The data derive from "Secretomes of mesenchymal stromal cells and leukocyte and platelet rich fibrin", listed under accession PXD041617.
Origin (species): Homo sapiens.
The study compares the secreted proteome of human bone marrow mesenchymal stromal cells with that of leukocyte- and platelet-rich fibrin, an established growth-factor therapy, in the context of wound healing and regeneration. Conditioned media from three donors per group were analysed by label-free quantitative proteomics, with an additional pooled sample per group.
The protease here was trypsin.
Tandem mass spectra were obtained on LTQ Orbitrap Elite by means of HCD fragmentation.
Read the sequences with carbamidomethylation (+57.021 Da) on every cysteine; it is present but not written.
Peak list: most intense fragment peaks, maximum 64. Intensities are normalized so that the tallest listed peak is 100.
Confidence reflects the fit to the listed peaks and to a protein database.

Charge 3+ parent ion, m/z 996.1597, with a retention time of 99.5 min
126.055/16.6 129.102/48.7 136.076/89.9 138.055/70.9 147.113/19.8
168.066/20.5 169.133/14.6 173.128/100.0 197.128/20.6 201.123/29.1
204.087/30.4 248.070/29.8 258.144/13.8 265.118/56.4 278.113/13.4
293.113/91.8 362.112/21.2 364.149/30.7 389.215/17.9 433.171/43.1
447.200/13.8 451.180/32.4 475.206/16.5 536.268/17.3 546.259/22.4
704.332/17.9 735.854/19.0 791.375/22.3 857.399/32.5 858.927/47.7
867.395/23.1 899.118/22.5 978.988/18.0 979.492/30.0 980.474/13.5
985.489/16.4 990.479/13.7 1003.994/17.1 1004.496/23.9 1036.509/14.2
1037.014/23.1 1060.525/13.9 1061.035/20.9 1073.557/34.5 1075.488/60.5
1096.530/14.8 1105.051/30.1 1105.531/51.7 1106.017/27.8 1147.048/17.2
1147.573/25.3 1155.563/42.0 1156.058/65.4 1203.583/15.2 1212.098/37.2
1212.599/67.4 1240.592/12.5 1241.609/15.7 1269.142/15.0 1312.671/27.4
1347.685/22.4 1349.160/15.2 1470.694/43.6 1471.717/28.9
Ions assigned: 147.113 -> y1 +K; 389.215 -> y3 +NQ; 704.332 -> y6 +NSN; 867.395 -> y7 +Y; 980.474 -> y8 +I; 978.988 -> y16²⁺; 1036.509 -> y17²⁺ +D; 1105.051 -> y18²⁺ +H; 1155.563 -> y19²⁺ +T; 1212.098 -> y20²⁺ +L; 1347.685 -> y23²⁺ +ASI; 293.113 -> b2 +YE; 364.149 -> b3 +A; 451.180 -> b4 +S; 1003.994 -> b17²⁺; 1060.525 -> b18²⁺ +I; 129.102 -> y1-H2O; 258.144 -> y2-NH3; 1096.530 -> y18-NH3²⁺; 1147.048 -> y19-NH3²⁺; 1203.583 -> y20-NH3²⁺; 433.171 -> b4-H2O; 546.259 -> b5-H2O; 265.118 -> a2; 990.479 -> precursor-NH3³⁺; 136.076 -> Imm-Y; 979.492 -> y16²⁺ iso1; 1004.496 -> b17²⁺ iso1; 1037.014 -> y17²⁺ iso1; 1061.035 -> b18²⁺ iso1; 1156.058 -> y19²⁺ iso1; 1212.599 -> y20²⁺ iso1
Leading candidate: YEASILTHDSSIRYLQEIYNSNNQK
Confidence in the match: secure
Modified residues: none
Elemental formula: C130H200N36O45
Theoretical neutral mass: 2985.4468 Da
Precursor mass error: +3.5 ppm
Intensity explained: 52%
Backbone bonds with an ion: 13 of 24
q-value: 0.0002
Protein: Fibrinogen gamma chain (FGG, P02679)
Taxon: Homo sapiens
Observed mass: 2985.457 Da